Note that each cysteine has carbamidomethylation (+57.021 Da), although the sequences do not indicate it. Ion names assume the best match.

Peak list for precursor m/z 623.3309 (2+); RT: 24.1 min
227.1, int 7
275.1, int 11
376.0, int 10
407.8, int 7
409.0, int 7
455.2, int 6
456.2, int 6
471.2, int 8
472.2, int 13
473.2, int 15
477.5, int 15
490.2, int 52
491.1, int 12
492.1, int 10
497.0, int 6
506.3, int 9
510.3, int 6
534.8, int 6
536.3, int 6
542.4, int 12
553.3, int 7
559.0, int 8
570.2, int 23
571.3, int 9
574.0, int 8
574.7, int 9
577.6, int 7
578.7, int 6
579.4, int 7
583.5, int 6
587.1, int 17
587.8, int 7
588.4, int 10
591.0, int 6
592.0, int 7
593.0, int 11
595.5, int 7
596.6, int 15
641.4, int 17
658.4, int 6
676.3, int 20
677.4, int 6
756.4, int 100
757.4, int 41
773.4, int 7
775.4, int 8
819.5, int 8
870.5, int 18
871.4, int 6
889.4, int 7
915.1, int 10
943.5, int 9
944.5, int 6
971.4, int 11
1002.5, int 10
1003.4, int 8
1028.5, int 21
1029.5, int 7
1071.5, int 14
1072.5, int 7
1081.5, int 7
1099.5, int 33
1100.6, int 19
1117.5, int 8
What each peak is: 275.1 (y(3)), 376.0 (y(4)), 490.2 (y(5)), 676.3 (y(7)), 775.4 (y(8)), 889.4 (y(9)), 1002.5 (y(10)), 471.2 (b(4)), 570.2 (b(5)), 641.4 (b(6)), 756.4 (b(7)), 870.5 (b(8)), 971.4 (b(9)), 1028.5 (b(10)), 1099.5 (b(11)), 472.2 (y(5)-H2O), 473.2 (y(5)-NH3), 658.4 (y(7)-H2O), 227.1 (b(2)-NH3), 553.3 (b(5)-NH3), 1081.5 (b(11)-H2O), 542.4 (a(5)), 943.5 (a(9)), 1071.5 (a(11)), 491.1 (y(5) isotope), 571.3 (b(5) isotope), 677.4 (y(7) isotope), 757.4 (b(7) isotope), 1003.4 (y(10) isotope), 1029.5 (b(10) isotope), 1100.6 (b(11) isotope)
Sequence: SRLNVADNTGAK
Confidence: 99%
Modifications: none
Precursor error: -0.1 ppm
Intensity explained: 67%
Source protein: Large ribosomal subunit protein uL14 (rplN, Q601K4)
Species: Mesomycoplasma hyopneumoniae

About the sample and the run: Species listed for the study: Mesomycoplasma hyopneumoniae 232 and Mycoplasma feriruminatoris. Sample conditions: strain: 232; material: cells; medium: Hayflick medium without glucose with 0.5% sodium pyruvate; time: 48 h growth. The peptides come from proteins digested with trypsin. Fragment spectra were generated by CID and measured on LTQ Orbitrap Velos. MS2 resolution: low (0.5 m/z tolerance).